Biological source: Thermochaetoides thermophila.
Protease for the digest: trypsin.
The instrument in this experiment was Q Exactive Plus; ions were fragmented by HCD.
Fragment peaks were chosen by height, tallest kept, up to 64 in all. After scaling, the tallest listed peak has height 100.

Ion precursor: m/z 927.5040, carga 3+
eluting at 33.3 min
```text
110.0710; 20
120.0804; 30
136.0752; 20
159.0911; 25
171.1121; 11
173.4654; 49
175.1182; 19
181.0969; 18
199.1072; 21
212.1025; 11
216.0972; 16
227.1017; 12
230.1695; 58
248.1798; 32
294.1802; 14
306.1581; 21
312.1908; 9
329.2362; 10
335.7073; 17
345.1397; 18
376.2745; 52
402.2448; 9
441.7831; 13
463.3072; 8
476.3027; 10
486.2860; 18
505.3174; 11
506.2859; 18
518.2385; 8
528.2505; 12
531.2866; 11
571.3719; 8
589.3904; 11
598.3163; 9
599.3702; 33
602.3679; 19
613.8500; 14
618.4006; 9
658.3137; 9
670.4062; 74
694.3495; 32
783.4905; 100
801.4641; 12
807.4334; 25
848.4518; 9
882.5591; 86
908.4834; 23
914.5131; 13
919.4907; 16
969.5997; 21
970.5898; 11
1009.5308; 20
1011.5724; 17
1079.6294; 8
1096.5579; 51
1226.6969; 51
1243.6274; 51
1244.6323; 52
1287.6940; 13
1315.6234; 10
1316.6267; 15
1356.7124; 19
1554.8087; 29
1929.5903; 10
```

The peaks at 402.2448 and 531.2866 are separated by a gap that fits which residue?
Gap 129.0418: glutamate (E), residue mass 129.0426.

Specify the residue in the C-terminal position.
Residue: arginine (R).

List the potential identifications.
[TMT6plex]-QQIALVSQEPTLFSTTIYENIR
Reliability: 0.99

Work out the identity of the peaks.
783.4905 -> b_5, 882.5591 -> b_6, 670.4062 -> b_4, 230.1695 -> intact tag, 1244.6323 -> y_10 isotope, 1226.6969 -> b_9, 1243.6274 -> y_10, 1096.5579 -> y_9, 599.3702 -> b_3, 694.3495 -> y_5, 120.0804 -> F immonium, 1554.8087 -> y_13, 807.4334 -> y_6, 908.4834 -> y_7, 199.1072 -> internal PT, 1009.5308 -> y_8, 136.0752 -> Y immonium, 1356.7124 -> y_11, 175.1182 -> y_1, 486.2860 -> b_2, 181.0969 -> internal PT-H2O, 345.1397 -> internal SQE, 216.0972 -> internal SQ, 294.1802 -> internal PTL-H2O, 227.1017 -> internal EP, 171.1121 -> internal PT-CO, 531.2866 -> y_4, 312.1908 -> internal PTL, 402.2448 -> y_3, 1079.6294 -> b_8-H2O, 571.3719 -> a_3

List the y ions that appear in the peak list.
y1, y3, y4, y5, y6, y7, y8, y9, y10, y11 and y13.